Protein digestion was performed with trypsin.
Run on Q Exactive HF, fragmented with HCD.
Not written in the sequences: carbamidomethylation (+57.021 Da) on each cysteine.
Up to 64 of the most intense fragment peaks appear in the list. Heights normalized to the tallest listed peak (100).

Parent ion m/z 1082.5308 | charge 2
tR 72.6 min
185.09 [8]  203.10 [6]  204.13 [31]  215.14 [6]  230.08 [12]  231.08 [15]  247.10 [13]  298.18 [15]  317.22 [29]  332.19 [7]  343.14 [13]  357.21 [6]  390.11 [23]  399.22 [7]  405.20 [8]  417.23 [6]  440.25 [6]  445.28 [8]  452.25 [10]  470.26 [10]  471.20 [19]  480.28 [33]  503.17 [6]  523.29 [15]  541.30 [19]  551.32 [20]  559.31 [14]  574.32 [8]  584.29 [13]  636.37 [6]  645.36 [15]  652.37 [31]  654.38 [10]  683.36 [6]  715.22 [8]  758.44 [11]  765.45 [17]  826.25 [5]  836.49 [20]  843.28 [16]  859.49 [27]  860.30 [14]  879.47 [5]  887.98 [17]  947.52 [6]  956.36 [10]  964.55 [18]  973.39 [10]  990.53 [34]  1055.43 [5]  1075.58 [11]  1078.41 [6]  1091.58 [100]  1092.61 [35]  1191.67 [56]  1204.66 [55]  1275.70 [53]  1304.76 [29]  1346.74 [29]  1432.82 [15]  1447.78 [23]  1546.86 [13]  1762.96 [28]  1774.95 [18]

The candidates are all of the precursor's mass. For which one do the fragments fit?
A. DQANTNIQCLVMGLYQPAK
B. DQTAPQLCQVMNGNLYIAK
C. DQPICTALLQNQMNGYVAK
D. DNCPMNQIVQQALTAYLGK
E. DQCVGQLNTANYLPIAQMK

Best fit: D

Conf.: confident, 99%
Fragment ions:
- y2, 204.13
- internal-LT, 215.14
- b2, 230.08
- y3, 317.22
- internal-PMN, 343.14
- internal-ALTA, 357.21
- b3, 390.11
- internal-PMNQ, 471.20
- y4, 480.28
- internal-NCPM, 503.17
- y5, 551.32
- internal-PMNQI, 584.29
- y6, 652.37
- internal-PMNQIV, 683.36
- b6-NH3, 715.22
- y7, 765.45
- y8, 836.49
- b7-NH3, 843.28
- b7, 860.30
- y16-NH3 2+, 879.47
- y16 2+, 887.98
- y9-NH3, 947.52
- b8-NH3, 956.36
- y9, 964.55
- b8, 973.39
- b9-NH3, 1055.43
- y10-NH3, 1075.58
- y10, 1092.61
- y11, 1191.67
- y12, 1304.76
- y13, 1432.82
- y14, 1546.86
- y16, 1774.95